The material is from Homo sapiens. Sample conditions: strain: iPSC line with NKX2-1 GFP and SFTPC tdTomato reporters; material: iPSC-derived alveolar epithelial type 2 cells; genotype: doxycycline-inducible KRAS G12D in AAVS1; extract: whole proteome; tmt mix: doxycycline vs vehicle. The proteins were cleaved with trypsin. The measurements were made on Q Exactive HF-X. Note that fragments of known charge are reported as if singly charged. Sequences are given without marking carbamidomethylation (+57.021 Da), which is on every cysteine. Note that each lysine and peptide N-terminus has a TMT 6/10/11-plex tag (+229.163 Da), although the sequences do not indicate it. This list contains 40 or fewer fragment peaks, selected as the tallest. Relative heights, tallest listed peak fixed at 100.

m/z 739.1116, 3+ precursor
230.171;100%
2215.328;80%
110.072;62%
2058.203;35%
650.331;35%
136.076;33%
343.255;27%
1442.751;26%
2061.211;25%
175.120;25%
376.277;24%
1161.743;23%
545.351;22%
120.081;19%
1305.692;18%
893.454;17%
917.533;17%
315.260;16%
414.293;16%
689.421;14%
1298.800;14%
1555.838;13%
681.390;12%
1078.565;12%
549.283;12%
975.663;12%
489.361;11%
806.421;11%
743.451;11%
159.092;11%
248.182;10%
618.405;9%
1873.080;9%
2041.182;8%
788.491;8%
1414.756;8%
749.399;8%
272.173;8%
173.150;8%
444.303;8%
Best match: LAQFVEHWKELK (very strong)
Modifications: only the fixed ones; Molecular formula: C97[13C]12H170N21[15N]3O24; Calculated monoisotopic mass: 2214.3133 Da; Explained intensity: 56%; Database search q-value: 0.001; Protein: Spectrin alpha chain, non-erythrocytic 1 (SPTAN1, Q13813); Position in protein: 1845-1856
Peak assignments: cleaved tag 230.171, prec 2215.328, immonium H 110.072, b1 343.255, y1 376.277, y5 1161.743, immonium F 120.081, b6 917.533, a1 315.260, b2 414.293, b4 689.421, y6 1298.800, y4 975.663, y2 489.361, immonium W 159.092, y3 618.405, y11 1873.080, b5 788.491